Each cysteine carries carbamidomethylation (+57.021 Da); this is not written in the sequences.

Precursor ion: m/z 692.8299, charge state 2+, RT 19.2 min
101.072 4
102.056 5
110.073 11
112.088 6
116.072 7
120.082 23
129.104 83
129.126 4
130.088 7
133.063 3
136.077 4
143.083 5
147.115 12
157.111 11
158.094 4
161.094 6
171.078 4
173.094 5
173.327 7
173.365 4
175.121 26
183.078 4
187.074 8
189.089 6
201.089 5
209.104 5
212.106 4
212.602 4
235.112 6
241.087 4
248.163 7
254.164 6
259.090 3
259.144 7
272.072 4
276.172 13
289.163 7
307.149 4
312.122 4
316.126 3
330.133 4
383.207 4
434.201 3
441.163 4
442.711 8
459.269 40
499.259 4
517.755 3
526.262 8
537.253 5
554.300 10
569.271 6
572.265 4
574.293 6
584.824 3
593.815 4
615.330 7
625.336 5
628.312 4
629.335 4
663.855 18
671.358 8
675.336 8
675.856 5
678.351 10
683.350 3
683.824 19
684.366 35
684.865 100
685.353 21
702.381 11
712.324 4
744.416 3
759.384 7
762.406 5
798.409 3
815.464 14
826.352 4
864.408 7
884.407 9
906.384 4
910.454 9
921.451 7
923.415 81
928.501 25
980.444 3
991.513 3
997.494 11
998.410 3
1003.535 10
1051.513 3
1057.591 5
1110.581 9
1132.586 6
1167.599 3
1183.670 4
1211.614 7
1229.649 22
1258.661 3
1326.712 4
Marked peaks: 175.121 = y1 +R, 289.163 = y2 +N, 712.324 = y5 +YME, 826.352 = y6 +N, 923.415 = y7 +P, 1051.513 = y8 +K, 526.262 = y8++, 628.312 = y10++ +GF, 187.074 = b2 +EG, 157.111 = y1-H2O, 158.094 = y1-NH3, 906.384 = y7-NH3, 517.755 = y8-NH3++, 316.126 = b3-H2O, 102.056 = a1, 683.824 = parent-H2O++, 112.088 = imm R-NH3, 120.082 = imm F, 136.077 = imm Y
Candidate: EGFKPNYMENR
Match confidence: 99%
Formula: C60H89N17O19S; Mass error: +15.2 ppm; Intensity explained: 23%; Backbone bonds with an ion: 8 of 10; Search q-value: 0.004; From protein: Paraspeckle component 1 (PSPC1, Q8WXF1); Species: Homo sapiens; Precursor neutral mass: 1383.645 Da; Peptide ends: one end was not made by the enzyme

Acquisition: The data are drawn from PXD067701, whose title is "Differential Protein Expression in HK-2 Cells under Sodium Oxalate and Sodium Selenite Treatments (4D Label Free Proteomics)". The specimen is from Homo sapiens. Experimental condition: strain: HK-2; material: cells; treatment: sodium oxalate. For digestion, trypsin was used. Instrument and fragmentation method: Q Exactive, HCD.